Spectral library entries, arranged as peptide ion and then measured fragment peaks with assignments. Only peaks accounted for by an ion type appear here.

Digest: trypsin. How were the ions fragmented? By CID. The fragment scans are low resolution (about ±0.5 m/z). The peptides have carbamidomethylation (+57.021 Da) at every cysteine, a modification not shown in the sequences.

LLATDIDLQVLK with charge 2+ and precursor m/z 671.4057
199.2 7 a2
227.2 13 b2
260.3 5 y2
298.3 7 b3
341.3 3 y3-H2O
381.4 2 b4-H2O
399.3 4 b4
469.4 3 y4-H2O
487.4 13 y4
488.3 3 y4 iso1
496.2 8 b5-H2O
497.1 2 b5-H2O iso1
514.2 18 b5
515.2 3 b5 iso1
522.8 3 y9^2
715.5 52 y6
716.5 11 y6 iso1
724.5 4 b7-H2O
742.5 6 b7
810.6 3 y7-H2O
828.6 34 y7
829.5 10 y7 iso1
837.5 2 b8-H2O
855.5 6 b8
856.4 4 b8 iso1
943.6 40 y8
944.6 17 y8 iso1
965.5 3 b9-H2O
983.6 7 b9
984.7 3 b9 iso1
1044.6 46 y9
1045.6 15 y9 iso1
1054.6 4 a10
1082.6 7 b10
1083.6 2 b10 iso1
1097.7 17 y10-H2O
1098.7 9 y10-H2O iso1
1115.7 100 y10
1116.7 36 y10 iso1
1177.7 2 b11-H2O
1195.7 9 b11
1196.7 5 b11 iso1
1228.7 3 y11
Conf.: 99%

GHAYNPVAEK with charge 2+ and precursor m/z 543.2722
167.1 3 a2
195.1 31 b2
248.2 8 b3-H2O
258.2 8 y2-H2O
266.2 19 b3
276.2 6 y2
347.3 16 y3
401.3 5 a4
612.4 16 a6
657.4 22 y6
658.4 7 y6 iso1
739.4 10 b7
740.4 3 b7 iso1
810.5 8 b8
811.5 3 b8 iso1
820.5 56 y7
821.5 15 y7 iso1
891.5 100 y8
892.5 37 y8 iso1
922.5 3 b9-NH3
939.6 9 b9
940.5 4 b9 iso1
Conf.: 99%

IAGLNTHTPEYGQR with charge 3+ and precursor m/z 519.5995
185.1 3 b2
375.4 2 y6^2
593.0 4 y10-H2O^2
602.0 13 y10^2
658.6 3 y11^2
678.1 20 y12-H2O^2
687.1 100 y12^2
713.4 4 y13-H2O^2
722.6 40 y13^2
749.4 4 y6
750.5 1 y6 iso1
Conf.: 99%